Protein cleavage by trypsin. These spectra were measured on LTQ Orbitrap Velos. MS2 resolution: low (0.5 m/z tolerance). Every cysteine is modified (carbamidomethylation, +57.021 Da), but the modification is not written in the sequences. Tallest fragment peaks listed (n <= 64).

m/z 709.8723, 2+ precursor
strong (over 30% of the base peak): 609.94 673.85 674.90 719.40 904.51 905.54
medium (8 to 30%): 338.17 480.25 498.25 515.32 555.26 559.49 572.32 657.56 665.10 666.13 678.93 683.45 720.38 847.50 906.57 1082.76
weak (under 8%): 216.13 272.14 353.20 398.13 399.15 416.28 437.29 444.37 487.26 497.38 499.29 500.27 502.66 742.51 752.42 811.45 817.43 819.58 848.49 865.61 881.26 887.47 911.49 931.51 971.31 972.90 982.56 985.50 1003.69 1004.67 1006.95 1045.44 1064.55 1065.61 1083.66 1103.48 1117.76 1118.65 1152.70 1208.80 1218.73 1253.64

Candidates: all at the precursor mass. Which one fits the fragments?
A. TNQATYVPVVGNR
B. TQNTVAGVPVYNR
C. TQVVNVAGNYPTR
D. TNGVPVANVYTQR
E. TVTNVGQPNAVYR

E, TVTNVGQPNAVYR.

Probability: 99%
Peak identities:
338.17: y2
416.28: b4
437.29: y3
487.26: a5
497.38: b5-H2O
498.25: b5-NH3
499.29: b5-NH3 M+1
515.32: b5
555.26: b6-NH3
559.49: y10^2+
572.32: b6
609.94: y11^2+
683.45: b7-NH3
719.40: y6
720.38: y6 M+1
847.50: y7
848.49: y7 M+1
887.47: y8-NH3
904.51: y8
905.54: y8 M+1
911.49: b9
982.56: b10
1003.69: y9
1004.67: y9 M+1
1064.55: b11-NH3
1218.73: y11